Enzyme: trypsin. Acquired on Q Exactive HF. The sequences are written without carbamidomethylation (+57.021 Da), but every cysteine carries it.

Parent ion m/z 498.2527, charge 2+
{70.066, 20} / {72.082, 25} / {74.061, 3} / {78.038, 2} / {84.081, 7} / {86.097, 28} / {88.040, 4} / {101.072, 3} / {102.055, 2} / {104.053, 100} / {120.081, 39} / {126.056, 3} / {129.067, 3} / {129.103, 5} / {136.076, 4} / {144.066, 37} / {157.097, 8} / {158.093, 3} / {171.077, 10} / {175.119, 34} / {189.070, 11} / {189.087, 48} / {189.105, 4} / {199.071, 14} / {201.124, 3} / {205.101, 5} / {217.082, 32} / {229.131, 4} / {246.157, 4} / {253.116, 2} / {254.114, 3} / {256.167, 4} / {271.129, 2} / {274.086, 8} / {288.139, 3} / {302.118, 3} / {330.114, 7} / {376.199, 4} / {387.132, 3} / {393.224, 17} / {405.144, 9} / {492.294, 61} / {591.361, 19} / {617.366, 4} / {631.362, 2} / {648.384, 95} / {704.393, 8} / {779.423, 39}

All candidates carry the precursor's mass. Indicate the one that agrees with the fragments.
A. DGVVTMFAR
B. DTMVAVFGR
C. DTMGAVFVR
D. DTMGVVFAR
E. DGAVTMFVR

D, DTMGVVFAR. How many b and y ions match? 3 for A, 4 for B, 6 for C, 9 for D and 1 for E.

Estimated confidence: 0.99
Peak assignments:
* 175.119 = y1
* 246.157 = y2
* 393.224 = y3
* 492.294 = y4
* 591.361 = y5
* 648.384 = y6
* 779.423 = y7
* 217.082 = b2
* 405.144 = b4
* 158.093 = y1-NH3
* 229.131 = y2-NH3
* 376.199 = y3-NH3
* 631.362 = y6-NH3
* 199.071 = b2-H2O
* 330.114 = b3-H2O
* 387.132 = b4-H2O
* 88.040 = a1
* 189.087 = a2
* 129.103 = internal GV-CO
* 157.097 = internal GV
* 189.070 = internal MG
* 256.167 = internal GVV
* 288.139 = internal MGV
* 72.082 = immonium V
* 74.061 = immonium T
* 104.053 = immonium M
* 120.081 = immonium F